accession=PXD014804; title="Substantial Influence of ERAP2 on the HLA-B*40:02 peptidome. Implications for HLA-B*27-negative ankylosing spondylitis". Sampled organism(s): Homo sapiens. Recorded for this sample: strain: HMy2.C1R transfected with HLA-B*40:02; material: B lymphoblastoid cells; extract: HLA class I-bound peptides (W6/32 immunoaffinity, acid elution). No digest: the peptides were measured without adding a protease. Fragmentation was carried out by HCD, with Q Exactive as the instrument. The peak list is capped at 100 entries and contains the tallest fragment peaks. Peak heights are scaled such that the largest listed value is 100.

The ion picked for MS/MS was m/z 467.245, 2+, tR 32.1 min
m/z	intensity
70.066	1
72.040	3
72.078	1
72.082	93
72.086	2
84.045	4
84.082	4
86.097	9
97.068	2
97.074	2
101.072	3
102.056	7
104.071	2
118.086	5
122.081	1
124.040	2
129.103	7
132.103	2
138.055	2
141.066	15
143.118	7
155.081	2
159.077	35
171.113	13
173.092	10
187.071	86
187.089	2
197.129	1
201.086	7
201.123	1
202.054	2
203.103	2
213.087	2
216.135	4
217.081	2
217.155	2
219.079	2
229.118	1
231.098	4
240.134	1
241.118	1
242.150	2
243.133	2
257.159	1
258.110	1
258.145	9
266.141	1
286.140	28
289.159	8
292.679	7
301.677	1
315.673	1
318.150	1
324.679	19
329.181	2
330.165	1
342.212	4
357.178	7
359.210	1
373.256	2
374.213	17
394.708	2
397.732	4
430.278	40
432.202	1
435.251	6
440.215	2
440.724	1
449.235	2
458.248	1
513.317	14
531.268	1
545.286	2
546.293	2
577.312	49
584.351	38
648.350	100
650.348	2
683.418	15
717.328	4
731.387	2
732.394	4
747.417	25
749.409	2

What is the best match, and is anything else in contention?
* GEVAM(+15.99)GRVV: confident, 99%

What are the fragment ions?
Imm-V at 72.082, Imm-E-H2O at 84.045, Imm-E at 102.056, y1 at 118.086, int VA-CO at 143.118, a2 at 159.077, int VA at 171.113, b2 at 187.071, int EV-CO at 201.123, y2 at 217.155, int AM(+15.99) at 219.079, int EV at 229.118, y5-CH4SO++ at 257.159, a3 at 258.145, b3 at 286.140, y5++ at 289.159, y6-CH4SO++ at 292.679, int VAM(+15.99) at 318.150, y6++ at 324.679, a4 at 329.181, y7-CH4SO++ at 342.212, b4 at 357.178, y3 at 373.256, y7++ at 374.213, y4 at 430.278, int AM(+15.99)GR at 432.202, b5-CH4SO at 440.215, y5-CH4SO at 513.317, y5 at 577.312, y6-CH4SO at 584.351, y6 at 648.350, y7-CH4SO at 683.418, b7 at 717.328, y7 at 747.417

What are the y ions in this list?
y1, y2, y3, y4, y5, y6 and y7.

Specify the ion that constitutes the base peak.
The peak at m/z 648.350 belongs to y6, i.e. the last 6 residues (AMGRVV), charge 1+.